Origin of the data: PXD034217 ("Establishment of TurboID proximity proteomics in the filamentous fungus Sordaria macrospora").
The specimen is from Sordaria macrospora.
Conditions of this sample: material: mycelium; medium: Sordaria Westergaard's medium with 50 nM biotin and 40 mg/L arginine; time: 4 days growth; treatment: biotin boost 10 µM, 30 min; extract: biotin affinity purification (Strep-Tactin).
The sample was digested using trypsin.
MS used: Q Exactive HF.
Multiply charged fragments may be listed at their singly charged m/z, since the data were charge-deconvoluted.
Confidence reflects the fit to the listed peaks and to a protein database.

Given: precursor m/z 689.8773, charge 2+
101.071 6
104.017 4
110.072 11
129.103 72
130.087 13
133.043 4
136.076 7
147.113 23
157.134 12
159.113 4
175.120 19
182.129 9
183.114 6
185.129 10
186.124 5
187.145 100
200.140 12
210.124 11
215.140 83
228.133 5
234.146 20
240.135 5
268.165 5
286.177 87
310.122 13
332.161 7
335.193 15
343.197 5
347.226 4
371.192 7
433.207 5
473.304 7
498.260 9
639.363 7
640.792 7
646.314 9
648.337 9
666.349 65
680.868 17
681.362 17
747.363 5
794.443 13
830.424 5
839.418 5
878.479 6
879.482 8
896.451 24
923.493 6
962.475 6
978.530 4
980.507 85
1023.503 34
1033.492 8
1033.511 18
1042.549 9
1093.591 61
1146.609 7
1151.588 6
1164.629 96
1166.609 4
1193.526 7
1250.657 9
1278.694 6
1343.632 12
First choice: TLALGEKPAYTSK (confidence 0.90)
Intensity explained: 70%; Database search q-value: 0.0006; From protein: FmHP protein (SMACR_07840, A0A8S8ZLP4); Residues: 202-214; Taxon: Sordaria macrospora; Precursor neutral mass: 1377.740 Da
Peak assignments: y1 at 147.113 | y2 at 234.146 | y3 at 335.193 | y4 at 498.260 | y6 at 666.349 | y7 at 794.443 | y8 at 923.493 | y9 at 980.507 | y10 at 1093.591 | y11 at 1164.629 | y12^2+ at 639.363 | b2 at 215.140 | b3 at 286.177 | y1-H2O at 129.103 | y1-NH3 at 130.087 | y6-H2O at 648.337 | y11-H2O at 1146.609 | b3-H2O at 268.165 | a2 at 187.145 | internal LA-CO at 157.134 | internal LA at 185.129 | internal PAY at 332.161 | internal ALGE at 371.192 | internal PAYT at 433.207 | imm Y at 136.076